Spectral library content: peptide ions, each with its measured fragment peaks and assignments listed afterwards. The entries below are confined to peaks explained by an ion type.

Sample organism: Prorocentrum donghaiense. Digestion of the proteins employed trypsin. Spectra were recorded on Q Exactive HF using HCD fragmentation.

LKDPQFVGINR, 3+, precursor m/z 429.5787
101.071	9	imm(Q)
120.081	72	imm(F)
158.092	2	y1-NH3
175.119	16	y1
226.117	16	PQ internal
242.186	4	b2
244.128	3	KD internal
272.132	13	y2-NH3
289.161	5	y2
341.144	3	DPQ internal
357.211	9	b3
373.188	3	PQF internal
402.244	3	y3
442.239	3	y4-NH3
459.266	100	y4
558.336	27	y5
582.321	9	b5
705.403	12	y6
729.390	4	b6
ID confidence: confident, 98%

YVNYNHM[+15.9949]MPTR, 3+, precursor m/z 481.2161
110.071	13	imm(H)
112.087	3	imm(R-NH3)
136.075	100	imm(Y)
158.092	4	y1-NH3
175.119	13	y1
214.118	4	VN internal
235.143	38	a2
250.118	9	NY-CO internal
263.138	3	b2
278.112	4	NY internal
356.190	1	y3-NH3
373.219	10	y3
504.259	7	y4
529.214	1	NYNH internal
587.296	7	y5-CH4SO
651.293	3	y5
724.353	3	y6-CH4SO
788.347	3	y6
838.393	4	y7-CH4SO
902.394	3	y7
ID confidence: probable, 95%

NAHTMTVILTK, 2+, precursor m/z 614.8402
110.071	94	imm(H)
129.102	100	y1-H2O
130.086	30	y1-NH3
147.113	78	y1
158.092	21	a2
186.087	5	b2
230.149	18	y2-H2O
248.160	48	y2
305.135	23	b3-H2O
323.145	14	b3
361.243	23	y3
424.193	6	b4
474.327	9	y4
522.300	9	y9^2+
656.278	4	b6
737.340	22	b7-H2O
755.347	18	b7
805.481	14	y7
868.430	13	b8
906.532	22	y8
1043.587	5	y9
ID confidence: confident, 99%